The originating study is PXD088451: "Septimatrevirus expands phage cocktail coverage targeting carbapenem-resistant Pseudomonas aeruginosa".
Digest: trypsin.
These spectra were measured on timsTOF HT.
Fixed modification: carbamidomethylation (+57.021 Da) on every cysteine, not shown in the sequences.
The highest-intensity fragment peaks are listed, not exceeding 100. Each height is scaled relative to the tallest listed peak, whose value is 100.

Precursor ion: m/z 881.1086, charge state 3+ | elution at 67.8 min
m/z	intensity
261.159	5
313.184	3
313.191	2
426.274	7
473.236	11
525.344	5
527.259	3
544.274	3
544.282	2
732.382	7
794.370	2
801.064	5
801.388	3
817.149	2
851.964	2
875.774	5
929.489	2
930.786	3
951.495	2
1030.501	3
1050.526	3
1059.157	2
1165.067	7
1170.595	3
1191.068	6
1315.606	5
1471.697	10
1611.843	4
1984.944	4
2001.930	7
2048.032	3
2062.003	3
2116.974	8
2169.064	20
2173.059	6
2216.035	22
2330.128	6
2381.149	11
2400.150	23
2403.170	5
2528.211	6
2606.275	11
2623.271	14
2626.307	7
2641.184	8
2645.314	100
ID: LQAIVDSAEKDGVHFDQMIAPDNK - 99%
Modified residues: none | Monoisotopic mass: 2640.2854 Da | Error: +7.0 ppm | Neutral mass: 2640.304 Da | Order taken from the database: S7-D11, G12-V13, F15-M18, P21-D22, N23-K24
What each peak is: 261.159 -> y2 | 473.236 -> y4 | 544.274 -> y5 | 1315.606 -> y11 | 1471.697 -> y13 | 2001.930 -> y18 | 2116.974 -> y19 | 2216.035 -> y20 | 1165.067 -> y21²⁺ | 2400.150 -> y22 | 2528.211 -> y23 | 313.184 -> b3 | 426.274 -> b4 | 525.344 -> b5 | 1170.595 -> b11 | 732.382 -> b14²⁺ | 1984.944 -> b18 | 2169.064 -> b20 | 2381.149 -> b22 | 1191.068 -> b22²⁺